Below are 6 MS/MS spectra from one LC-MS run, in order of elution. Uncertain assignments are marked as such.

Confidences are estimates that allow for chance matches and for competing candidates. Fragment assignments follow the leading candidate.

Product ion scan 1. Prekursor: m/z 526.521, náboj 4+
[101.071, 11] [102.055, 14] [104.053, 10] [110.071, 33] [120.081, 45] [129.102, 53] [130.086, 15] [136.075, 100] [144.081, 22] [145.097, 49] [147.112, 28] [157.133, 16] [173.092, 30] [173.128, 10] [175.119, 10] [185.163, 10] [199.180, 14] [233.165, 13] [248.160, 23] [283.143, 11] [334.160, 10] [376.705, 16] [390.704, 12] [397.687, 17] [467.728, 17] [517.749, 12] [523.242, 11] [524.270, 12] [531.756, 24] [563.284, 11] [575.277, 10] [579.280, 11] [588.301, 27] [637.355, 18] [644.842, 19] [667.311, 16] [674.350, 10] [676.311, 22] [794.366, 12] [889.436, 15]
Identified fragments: 102.055 = Imm-E, 110.071 = Imm-H, 120.081 = Imm-F, 129.102 = y1-H2O, 130.086 = y1-NH3, 136.075 = Imm-Y, 145.097 = a2, 147.112 = y1, 173.092 = b2, 248.160 = y2, 334.160 = b6²⁺, 390.704 = b7²⁺, 517.749 = y8-H2O²⁺, 524.270 = y4, 637.355 = y5, 667.311 = b6, 889.436 = y7
Peptide candidates:
#1 TANKDHLVTAYN(deam)HLFETK	0.85
Intensity explained: 59%; Backbone bonds with an ion: 8 of 17; From protein: Peptidyl-prolyl cis-trans isomerase FKBP3 (FKBP3, Q00688); Stretches of unproven order: T1-A2, N3-H6, V8-Y11, N12-H13, F15-E16

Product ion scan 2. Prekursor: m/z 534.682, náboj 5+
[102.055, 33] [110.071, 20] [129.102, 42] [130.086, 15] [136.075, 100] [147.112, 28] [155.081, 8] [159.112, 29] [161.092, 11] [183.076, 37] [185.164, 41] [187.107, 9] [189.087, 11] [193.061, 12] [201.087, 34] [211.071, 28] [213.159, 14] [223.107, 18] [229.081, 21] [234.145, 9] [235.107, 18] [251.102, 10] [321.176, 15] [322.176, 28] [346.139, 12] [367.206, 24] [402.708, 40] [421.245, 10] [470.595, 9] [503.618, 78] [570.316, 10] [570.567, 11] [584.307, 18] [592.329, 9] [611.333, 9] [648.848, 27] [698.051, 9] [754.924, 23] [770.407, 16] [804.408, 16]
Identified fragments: 102.055 = Imm-E, 110.071 = Imm-H, 129.102 = y1-H2O, 130.086 = y1-NH3, 136.075 = Imm-Y, 147.112 = y1, 159.112 = int(SV-CO), 161.092 = y3²⁺, 185.164 = int(VL-CO), 187.107 = int(SV), 213.159 = int(VL), 223.107 = int(SY-CO), 234.145 = y2, 251.102 = int(SY), 321.176 = y3, 402.708 = y8²⁺, 470.595 = y13³⁺, 503.618 = y14³⁺, 592.329 = y6, 648.848 = y12²⁺, 754.924 = y14²⁺, 804.408 = y8
Peptide candidates:
#1 (ac)-ESYSVYVYKVLKQVHPDTGISSK	0.90
Intensity explained: 65%; Backbone bonds with an ion: 8 of 22; Stretches of unproven order: E1-K9, K12-H15, P16-D17, T18-I20

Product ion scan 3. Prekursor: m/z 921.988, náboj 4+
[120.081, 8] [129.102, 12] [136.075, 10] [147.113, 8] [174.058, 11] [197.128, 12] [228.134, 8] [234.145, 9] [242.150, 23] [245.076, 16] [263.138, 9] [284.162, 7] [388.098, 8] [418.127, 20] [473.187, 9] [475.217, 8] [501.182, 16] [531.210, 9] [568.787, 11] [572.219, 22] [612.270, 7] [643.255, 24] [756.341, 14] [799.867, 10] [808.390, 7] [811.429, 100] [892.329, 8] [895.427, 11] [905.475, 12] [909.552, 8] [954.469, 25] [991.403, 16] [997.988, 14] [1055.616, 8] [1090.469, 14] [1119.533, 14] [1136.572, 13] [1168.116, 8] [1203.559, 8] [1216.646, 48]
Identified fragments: 129.102 = y1-H2O, 136.075 = Imm-Y, 147.113 = y1, 197.128 = int(VP), 234.145 = y2, 242.150 = b3, 245.076 = int(ED), 284.162 = int(SVP), 612.270 = int(PNSQNA), 811.429 = y22³⁺, 954.469 = b10, 1136.572 = b12-H2O, 1168.116 = y21²⁺, 1216.646 = y22²⁺
Peptide candidates:
#1 AAVPNSQNATISVPPLTSVSVKPQLGC(cam)TEDYLLSK	0.60

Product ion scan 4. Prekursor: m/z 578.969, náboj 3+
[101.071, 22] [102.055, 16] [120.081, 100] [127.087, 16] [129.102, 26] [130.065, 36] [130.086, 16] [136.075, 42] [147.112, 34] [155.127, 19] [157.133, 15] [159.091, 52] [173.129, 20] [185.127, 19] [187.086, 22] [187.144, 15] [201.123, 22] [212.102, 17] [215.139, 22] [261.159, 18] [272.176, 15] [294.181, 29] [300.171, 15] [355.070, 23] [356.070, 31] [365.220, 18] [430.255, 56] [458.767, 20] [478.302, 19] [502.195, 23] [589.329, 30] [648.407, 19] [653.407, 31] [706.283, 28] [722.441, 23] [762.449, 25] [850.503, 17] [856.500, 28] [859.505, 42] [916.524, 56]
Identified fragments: 120.081 = Imm-F, 129.102 = y1-H2O, 130.086 = y1-NH3, 147.112 = y1, 157.133 = int(LA-CO), 159.091 = Imm-W, 173.129 = int(SI-CO), 185.127 = int(LA), 201.123 = int(SI), 212.102 = int(PN), 272.176 = int(IW-CO), 294.181 = y2, 300.171 = int(IW), 365.220 = y3, 430.255 = y8²⁺, 458.767 = y9²⁺, 478.302 = y4, 502.195 = b5-H2O, 648.407 = y6, 706.283 = b6, 762.449 = y7, 859.505 = y8, 916.524 = y9
Peptide candidates:
#1 M(ox)DGSIWLGPNAVLAFK	0.99
Intensity explained: 63%; Backbone bonds with an ion: 9 of 15; From protein: L-2-hydroxyglutarate dehydrogenase, mitochondrial (L2HGDH, Q9H9P8); Stretches of unproven order: M1-W6, A11-V12

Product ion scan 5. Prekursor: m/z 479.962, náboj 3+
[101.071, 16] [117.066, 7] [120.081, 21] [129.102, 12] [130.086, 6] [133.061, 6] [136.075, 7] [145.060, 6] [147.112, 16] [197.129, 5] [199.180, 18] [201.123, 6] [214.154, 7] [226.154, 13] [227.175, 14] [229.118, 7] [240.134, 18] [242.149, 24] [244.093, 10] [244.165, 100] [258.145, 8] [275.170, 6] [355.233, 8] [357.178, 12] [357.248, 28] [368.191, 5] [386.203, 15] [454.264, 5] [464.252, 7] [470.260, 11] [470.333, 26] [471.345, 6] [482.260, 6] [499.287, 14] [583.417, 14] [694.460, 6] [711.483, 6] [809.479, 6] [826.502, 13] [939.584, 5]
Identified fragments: 101.071 = Imm-Q, 117.066 = a2, 129.102 = y1-H2O, 130.086 = y1-NH3, 145.060 = b2, 147.112 = y1, 199.180 = int(IL-CO), 201.123 = int(SL), 214.154 = int(LQ-CO), 226.154 = y2-H2O, 227.175 = int(IL), 229.118 = int(LD), 240.134 = b3-H2O, 242.149 = int(LQ), 244.093 = int(DQ), 244.165 = y2, 258.145 = b3, 355.233 = int(LQI), 357.178 = int(LDQ), 357.248 = y3, 368.191 = b4-H2O, 386.203 = b4, 470.260 = int(QILD), 470.333 = y4, 482.260 = b5-NH3, 499.287 = b5, 583.417 = y5, 809.479 = y7-NH3, 826.502 = y7, 939.584 = y8
Peptide candidates:
#1 GSLQILDQLLLPK	0.99
Intensity explained: 86%; Backbone bonds with an ion: 10 of 12; From protein: Methylthioribose-1-phosphate isomerase (MRI1, Q9BV20); Stretches of unproven order: G1-S2, D7-Q8

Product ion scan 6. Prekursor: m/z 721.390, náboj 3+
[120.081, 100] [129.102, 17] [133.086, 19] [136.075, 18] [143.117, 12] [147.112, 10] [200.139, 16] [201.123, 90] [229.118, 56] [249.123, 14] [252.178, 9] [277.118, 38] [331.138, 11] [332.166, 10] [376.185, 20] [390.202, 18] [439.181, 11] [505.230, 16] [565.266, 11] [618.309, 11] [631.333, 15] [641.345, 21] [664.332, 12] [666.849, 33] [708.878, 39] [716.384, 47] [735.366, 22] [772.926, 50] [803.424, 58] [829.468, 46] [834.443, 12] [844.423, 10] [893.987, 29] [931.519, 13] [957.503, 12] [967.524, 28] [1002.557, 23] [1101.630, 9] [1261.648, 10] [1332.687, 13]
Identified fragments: 120.081 = Imm-F, 200.139 = int(AK), 201.123 = a2, 229.118 = b2, 249.123 = int(FE-CO), 277.118 = int(FE), 376.185 = b3, 390.202 = int(LFE), 505.230 = b4, 618.309 = b5, 631.333 = y11²⁺, 666.849 = y12²⁺, 716.384 = y13²⁺, 772.926 = y14²⁺, 803.424 = y7, 829.468 = y15²⁺, 893.987 = y16²⁺, 931.519 = y8, 967.524 = y17²⁺, 1002.557 = y9, 1101.630 = y10, 1261.648 = y11, 1332.687 = y12
Peptide candidates:
#1 DLFELLVAC(cam)VAKPTETISR	0.99
Intensity explained: 75%; Backbone bonds with an ion: 11 of 18; From protein: Brefeldin A-inhibited guanine nucleotide-exchange protein 3 (ARFGEF3, Q5TH69); Stretches of unproven order: D1-L2, P13-R19

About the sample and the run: Sample species: Homo sapiens. Conditions of this sample: material: prostate tissue (FFPE radical prostatectomy); extract: whole cell protein extract, SAX fractionated; method: Super-SILAC spike-in reference, Q Exactive. Protease: trypsin. The data were collected using HCD fragmentation.